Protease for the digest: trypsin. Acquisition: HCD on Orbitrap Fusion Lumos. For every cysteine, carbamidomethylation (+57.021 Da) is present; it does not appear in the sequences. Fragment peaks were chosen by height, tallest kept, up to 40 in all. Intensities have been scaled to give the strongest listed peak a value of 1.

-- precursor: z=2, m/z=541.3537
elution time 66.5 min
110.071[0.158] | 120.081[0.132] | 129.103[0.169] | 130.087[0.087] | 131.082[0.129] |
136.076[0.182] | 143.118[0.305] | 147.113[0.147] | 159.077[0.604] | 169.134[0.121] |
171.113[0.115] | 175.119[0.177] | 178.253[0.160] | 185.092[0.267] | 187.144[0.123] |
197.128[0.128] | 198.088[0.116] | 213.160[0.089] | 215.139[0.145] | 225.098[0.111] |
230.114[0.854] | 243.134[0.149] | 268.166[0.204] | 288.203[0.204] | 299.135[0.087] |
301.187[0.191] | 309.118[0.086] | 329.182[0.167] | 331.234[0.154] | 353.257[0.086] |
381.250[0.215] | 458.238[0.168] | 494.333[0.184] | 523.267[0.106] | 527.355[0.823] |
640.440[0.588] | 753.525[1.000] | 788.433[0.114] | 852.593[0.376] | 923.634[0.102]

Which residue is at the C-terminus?
Lysine [K].

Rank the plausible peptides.
TGAVLLPVAIK [confident]

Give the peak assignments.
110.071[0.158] [unknown] | 120.081[0.132] [unknown] | 129.103[0.169] [y1-H2O] | 130.087[0.087] [y1-NH3] | 131.082[0.129] [a2] |
136.076[0.182] [unknown] | 143.118[0.305] [int AV-CO] | 147.113[0.147] [y1] | 159.077[0.604] [b2] | 169.134[0.121] [int PV-CO] |
171.113[0.115] [int AV] | 175.119[0.177] [unknown] | 178.253[0.160] [unknown] | 185.092[0.267] [unknown] | 187.144[0.123] [unknown] |
197.128[0.128] [int PV] | 198.088[0.116] [unknown] | 213.160[0.089] [int VL] | 215.139[0.145] [unknown] | 225.098[0.111] [unknown] |
230.114[0.854] [b3] | 243.134[0.149] [unknown] | 268.166[0.204] [int PVA] | 288.203[0.204] [unknown] | 299.135[0.087] [unknown] |
301.187[0.191] [a4] | 309.118[0.086] [unknown] | 329.182[0.167] [b4] | 331.234[0.154] [y3] | 353.257[0.086] [unknown] |
381.250[0.215] [int LPVA] | 458.238[0.168] [unknown] | 494.333[0.184] [unknown] | 523.267[0.106] [unknown] | 527.355[0.823] [y5] |
640.440[0.588] [y6] | 753.525[1.000] [y7] | 788.433[0.114] [unknown] | 852.593[0.376] [y8] | 923.634[0.102] [y9]

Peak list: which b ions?
b2, b3 and b4.

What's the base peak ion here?
m/z 753.525 = y7; the last 7 residues (LLPVAIK), charge 1+.

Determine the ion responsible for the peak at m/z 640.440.
That peak, m/z 640.440, is y6: the last 6 residues (LPVAIK), charge 1+.

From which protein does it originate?
1-acyl-sn-glycerol-3-phosphate acyltransferase (Moth_1330, Q2RIU6), residues 134 to 144; the same sequence is also encoded elsewhere (other genes: 1).